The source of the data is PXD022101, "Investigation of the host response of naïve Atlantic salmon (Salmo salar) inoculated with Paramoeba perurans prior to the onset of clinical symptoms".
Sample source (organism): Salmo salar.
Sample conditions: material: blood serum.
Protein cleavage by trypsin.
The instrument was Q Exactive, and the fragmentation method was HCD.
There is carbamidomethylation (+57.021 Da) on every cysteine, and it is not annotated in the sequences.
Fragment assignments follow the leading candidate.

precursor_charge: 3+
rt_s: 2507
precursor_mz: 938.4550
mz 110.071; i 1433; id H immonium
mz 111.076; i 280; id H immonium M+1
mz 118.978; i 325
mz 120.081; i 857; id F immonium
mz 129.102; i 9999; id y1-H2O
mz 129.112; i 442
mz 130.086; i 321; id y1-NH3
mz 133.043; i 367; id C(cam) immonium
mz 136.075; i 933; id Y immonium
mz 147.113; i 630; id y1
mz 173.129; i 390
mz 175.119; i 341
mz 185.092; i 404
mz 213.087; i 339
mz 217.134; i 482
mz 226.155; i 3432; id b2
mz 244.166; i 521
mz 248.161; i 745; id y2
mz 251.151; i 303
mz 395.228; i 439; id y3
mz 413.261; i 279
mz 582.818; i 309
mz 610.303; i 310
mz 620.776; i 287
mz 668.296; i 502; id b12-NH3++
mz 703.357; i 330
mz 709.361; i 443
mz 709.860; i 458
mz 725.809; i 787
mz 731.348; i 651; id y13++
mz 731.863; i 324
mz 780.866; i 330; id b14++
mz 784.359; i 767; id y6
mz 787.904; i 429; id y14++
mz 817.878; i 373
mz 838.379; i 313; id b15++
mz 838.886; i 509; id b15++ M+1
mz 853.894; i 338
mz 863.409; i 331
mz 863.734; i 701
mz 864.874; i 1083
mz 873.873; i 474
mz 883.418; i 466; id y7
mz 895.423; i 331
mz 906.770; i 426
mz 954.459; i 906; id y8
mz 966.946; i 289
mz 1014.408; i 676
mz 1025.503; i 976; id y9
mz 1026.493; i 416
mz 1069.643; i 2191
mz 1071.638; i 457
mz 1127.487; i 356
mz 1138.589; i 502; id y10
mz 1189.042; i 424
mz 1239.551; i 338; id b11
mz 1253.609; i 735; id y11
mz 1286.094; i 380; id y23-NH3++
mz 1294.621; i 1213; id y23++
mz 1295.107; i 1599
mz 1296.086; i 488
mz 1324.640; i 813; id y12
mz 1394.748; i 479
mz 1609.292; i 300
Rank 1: PKPDGLSEHYDIHADIAAVCQTFTK - very strong, 99%
PTMs: only the fixed ones
Molecular formula: C124H189N33O40S
Backbone bonds with an ion: 13 of 24
Protein's organism: Salmo salar
Termini: one end was not made by the enzyme